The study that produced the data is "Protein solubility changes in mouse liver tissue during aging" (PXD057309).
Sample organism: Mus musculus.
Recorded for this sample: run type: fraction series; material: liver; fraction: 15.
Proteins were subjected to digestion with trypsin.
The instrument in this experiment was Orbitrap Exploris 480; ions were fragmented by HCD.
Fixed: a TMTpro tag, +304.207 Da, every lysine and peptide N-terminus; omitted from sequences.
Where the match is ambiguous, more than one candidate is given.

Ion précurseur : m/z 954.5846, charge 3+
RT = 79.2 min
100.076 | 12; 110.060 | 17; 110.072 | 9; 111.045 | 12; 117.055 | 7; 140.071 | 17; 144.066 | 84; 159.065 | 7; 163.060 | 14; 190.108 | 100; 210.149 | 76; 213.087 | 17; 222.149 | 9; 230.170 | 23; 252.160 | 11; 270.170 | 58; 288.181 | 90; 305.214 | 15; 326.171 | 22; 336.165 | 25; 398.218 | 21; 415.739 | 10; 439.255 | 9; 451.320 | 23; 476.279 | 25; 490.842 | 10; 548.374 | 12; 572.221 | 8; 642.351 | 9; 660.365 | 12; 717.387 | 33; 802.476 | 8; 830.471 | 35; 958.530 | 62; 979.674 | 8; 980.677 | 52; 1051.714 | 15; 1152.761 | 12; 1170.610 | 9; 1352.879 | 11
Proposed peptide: GNPSGIQPDLLISLTAPKK [near certain, 99%]
Molecular formula: C111[13C]21H224N26[15N]6O36; Calculated monoisotopic mass: 2860.7208 Da; Precursor error: +3.9 ppm; Share of listed intensity explained: 36%; Cleavages seen: 11 of 18; Protein: NAD(P)H-hydrate epimerase (Naxe, Q8K4Z3); Species: Mus musculus; Measured neutral mass: 2860.732 Da; Residues whose order the peaks leave open: G1-N2, P3-S4, P8-D9, S13-L14, P17-K18
Identified fragments: 451.320 = y1 +K | 980.677 = y3 +PK | 490.842 = y3^2+ | 1051.714 = y4 +A | 1152.761 = y5 +T | 1352.879 = y7 +SL | 476.279 = b2 +GN | 660.365 = b4 +PS | 717.387 = b5 +G | 830.471 = b6 +I | 958.530 = b7 +Q | 1170.610 = b9 +PD | 642.351 = b4-H2O | 802.476 = a6 | 326.171 = int. PDL | 439.255 = int. PDLL | 305.214 = tag ion